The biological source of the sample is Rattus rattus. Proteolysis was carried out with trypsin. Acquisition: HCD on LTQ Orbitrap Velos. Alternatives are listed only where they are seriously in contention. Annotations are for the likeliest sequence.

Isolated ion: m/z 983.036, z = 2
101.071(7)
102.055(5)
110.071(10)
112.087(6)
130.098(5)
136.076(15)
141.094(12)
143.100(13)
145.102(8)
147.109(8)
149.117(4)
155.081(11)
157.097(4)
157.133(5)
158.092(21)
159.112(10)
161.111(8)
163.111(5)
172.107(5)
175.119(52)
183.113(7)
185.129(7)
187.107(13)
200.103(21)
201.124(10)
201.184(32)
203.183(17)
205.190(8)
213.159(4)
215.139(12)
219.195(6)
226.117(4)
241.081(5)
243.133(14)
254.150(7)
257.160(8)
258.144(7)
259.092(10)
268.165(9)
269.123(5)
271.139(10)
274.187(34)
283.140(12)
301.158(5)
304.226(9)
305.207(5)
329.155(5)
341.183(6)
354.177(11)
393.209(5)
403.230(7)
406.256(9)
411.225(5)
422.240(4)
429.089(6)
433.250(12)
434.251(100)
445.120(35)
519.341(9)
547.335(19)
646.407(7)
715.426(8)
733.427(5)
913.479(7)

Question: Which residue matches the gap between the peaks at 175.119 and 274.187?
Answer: Gap: 99.068 | Match: valine (V) | Residue mass: 99.068

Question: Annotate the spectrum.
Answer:
* 101.071 = imm Q
* 102.055 = imm E
* 112.087 = imm R-NH3
* 158.092 = y1-NH3
* 175.119 = y1
* 257.160 = y2-NH3
* 258.144 = int SVA
* 271.139 = int AQA
* 274.187 = y2
* 305.207 = tag ion
* 403.230 = y3
* 406.256 = a1
* 434.251 = b1
* 519.341 = a2
* 547.335 = b2
* 646.407 = b3
* 715.426 = b4-H2O
* 733.427 = b4

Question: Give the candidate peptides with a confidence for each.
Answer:
#1 (itraq8)-EIVSVAM(ox)AQALEEVR - 99%

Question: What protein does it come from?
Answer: Golgin subfamily A member 1 (Golga1, A6JEW1, Rattus norvegicus), residues 476 to 490.

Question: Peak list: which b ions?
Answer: b1, b2, b3 and b4.

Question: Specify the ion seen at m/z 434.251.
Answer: m/z 434.251 = b1; the first residue (E), charge 1+.

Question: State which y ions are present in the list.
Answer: y1, y2 and y3.